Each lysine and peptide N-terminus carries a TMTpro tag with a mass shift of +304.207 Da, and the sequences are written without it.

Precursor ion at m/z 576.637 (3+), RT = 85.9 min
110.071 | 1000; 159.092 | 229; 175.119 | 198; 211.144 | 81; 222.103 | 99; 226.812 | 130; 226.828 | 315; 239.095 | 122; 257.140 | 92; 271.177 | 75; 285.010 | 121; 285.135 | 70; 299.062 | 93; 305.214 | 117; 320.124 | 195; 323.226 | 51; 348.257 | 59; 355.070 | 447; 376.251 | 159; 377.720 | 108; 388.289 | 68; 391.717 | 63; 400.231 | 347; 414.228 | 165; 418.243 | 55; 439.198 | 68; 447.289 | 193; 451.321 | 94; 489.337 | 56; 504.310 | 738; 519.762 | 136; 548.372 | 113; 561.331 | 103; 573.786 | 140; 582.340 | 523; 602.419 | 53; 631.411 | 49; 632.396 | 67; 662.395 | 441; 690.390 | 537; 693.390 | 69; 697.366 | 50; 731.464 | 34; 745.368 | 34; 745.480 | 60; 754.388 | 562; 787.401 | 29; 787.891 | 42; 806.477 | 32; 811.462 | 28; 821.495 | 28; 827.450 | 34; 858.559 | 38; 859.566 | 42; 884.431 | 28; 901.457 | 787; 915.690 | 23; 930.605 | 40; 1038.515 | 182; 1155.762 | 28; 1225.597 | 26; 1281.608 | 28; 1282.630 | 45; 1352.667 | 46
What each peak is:
y1 +R: 175.119
y4 +FFL: 582.340
y5 +D: 697.366
y6 +G: 754.388
y7 +F: 901.457
y8 +H: 1038.515
y8^2+: 519.762
y10 +GW: 1281.608
b1 +A: 376.251
b2 +A: 447.289
b3 +G: 504.310
b4 +W: 690.390
b5 +H: 827.450
b5^2+: 414.228
b8^2+ +FGD: 573.786
y2-NH3: 271.177
y3-NH3: 418.243
y7-NH3: 884.431
a1: 348.257
a4: 662.395
internal HF-CO: 257.140
internal HF: 285.135
internal FGD: 320.124
immonium H: 110.071
immonium W: 159.092
tag ion: 305.214
Candidates:
- AAGWHFGDFFLR (confidence 0.99)
Modifications: only the fixed ones
Molecular formula: C78[13C]7H115N19[15N]2O18
Calculated monoisotopic mass: 1726.8905 Da
Matched intensity: 67%
Bond coverage: 9 of 11
Measured neutral mass: 1726.889 Da

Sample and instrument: Protease: trypsin. These spectra were measured on Orbitrap Fusion Lumos.